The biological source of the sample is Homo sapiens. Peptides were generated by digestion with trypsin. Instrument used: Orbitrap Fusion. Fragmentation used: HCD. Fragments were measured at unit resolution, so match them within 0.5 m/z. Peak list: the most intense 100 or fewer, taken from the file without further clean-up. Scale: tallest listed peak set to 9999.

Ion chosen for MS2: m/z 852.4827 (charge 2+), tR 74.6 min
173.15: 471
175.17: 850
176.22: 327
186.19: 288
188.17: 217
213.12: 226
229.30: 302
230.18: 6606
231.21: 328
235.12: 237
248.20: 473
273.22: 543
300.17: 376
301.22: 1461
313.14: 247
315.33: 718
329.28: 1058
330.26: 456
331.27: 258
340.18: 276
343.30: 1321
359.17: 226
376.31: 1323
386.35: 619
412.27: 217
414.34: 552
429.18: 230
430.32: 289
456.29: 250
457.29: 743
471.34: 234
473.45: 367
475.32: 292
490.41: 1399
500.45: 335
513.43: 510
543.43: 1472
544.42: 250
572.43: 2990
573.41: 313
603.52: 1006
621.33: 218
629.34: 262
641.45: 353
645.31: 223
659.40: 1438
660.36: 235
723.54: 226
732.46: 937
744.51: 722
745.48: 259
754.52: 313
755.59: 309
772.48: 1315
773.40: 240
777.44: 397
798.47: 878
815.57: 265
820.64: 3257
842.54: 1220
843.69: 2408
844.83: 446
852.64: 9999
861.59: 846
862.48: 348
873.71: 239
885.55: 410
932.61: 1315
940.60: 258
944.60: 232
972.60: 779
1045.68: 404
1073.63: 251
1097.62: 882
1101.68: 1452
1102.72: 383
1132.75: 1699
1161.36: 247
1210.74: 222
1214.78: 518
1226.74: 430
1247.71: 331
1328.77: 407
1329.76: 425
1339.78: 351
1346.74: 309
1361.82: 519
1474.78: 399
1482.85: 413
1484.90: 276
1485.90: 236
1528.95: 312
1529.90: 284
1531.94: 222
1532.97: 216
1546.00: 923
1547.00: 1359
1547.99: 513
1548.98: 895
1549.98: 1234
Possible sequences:
#1 [TMT6plex]-LNDSIAEELNK[TMT6plex], 99%
Elemental formula: C68[13C]8H128N16[15N]2O25; Precursor mass error: +0.1 ppm; Matched intensity: 37%; Bonds covered: 10 of 10; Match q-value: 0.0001; Protein's organism: Homo sapiens; Precursor neutral mass: 1702.951 Da; Order not fixed by the main ion series: none
Peaks accounted for: 315.33 (a1+), 343.30 (b1+), 376.31 (y1+), 457.29 (b2+), 473.45 (y2-NH3+), 490.41 (y2+), 572.43 (b3+), 573.41 (b3+ isotope), 603.52 (y3+), 641.45 (b4-H2O+), 659.40 (b4+), 660.36 (b4+ isotope), 732.46 (y4+), 744.51 (a5+), 754.52 (b5-H2O+), 772.48 (b5+), 773.40 (b5+ isotope), 815.57 (a6+), 843.69 (prec-H2O++), 861.59 (y5+), 862.48 (y5+ isotope), 932.61 (y6+), 944.60 (a7+), 972.60 (b7+), 1045.68 (y7+), 1073.63 (a8+), 1101.68 (b8+), 1102.72 (b8+ isotope), 1132.75 (y8+), 1214.78 (b9+), 1247.71 (y9+), 1328.77 (b10+), 1329.76 (b10+ isotope), 1361.82 (y10+)